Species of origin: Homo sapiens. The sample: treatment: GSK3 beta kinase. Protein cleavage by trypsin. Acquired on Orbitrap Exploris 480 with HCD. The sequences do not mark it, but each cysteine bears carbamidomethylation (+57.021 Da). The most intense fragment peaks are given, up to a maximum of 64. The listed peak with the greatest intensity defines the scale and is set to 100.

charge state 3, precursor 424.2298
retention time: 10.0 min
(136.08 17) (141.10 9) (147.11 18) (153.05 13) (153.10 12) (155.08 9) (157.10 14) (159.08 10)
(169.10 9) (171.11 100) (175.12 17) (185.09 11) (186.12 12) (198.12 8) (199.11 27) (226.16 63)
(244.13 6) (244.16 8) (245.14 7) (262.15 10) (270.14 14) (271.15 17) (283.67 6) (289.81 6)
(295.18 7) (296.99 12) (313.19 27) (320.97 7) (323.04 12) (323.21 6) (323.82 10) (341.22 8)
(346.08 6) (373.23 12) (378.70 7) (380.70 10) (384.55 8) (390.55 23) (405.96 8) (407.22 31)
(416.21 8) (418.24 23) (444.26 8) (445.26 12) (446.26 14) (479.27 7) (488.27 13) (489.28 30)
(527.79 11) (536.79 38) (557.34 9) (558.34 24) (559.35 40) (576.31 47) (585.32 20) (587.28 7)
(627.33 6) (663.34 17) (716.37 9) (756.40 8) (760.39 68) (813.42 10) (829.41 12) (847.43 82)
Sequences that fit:
1. TPPKSPSSAK(+27.99)SR	0.70
2. TPPKSPSSAKS(+27.99)R	0.15
From protein: Microtubule-associated protein tau (MAPT, P10636)
Organism: Homo sapiens
Neutral mass: 1269.668 Da
Peak identities, taking the likeliest candidate: [(175.12, "y1"), (262.15, "y2"), (418.24, "y3"), (489.28, "y4"), (245.14, "y4^2+"), (576.31, "y5"), (663.34, "y6"), (760.39, "y7"), (380.70, "y7^2+"), (847.43, "y8"), (488.27, "y9^2+"), (536.79, "y10^2+"), (585.32, "y11^2+"), (390.55, "y11^3+"), (199.11, "b2"), (829.41, "y8-H2O"), (527.79, "y10-H2O^2+"), (171.11, "a2"), (157.10, "SP-CO internal"), (159.08, "SA internal"), (185.09, "SP internal"), (226.16, "PK internal"), (244.13, "K(+27.99)S internal"), (295.18, "PKS-H2O internal"), (313.19, "PKS internal"), (323.21, "PPK internal")]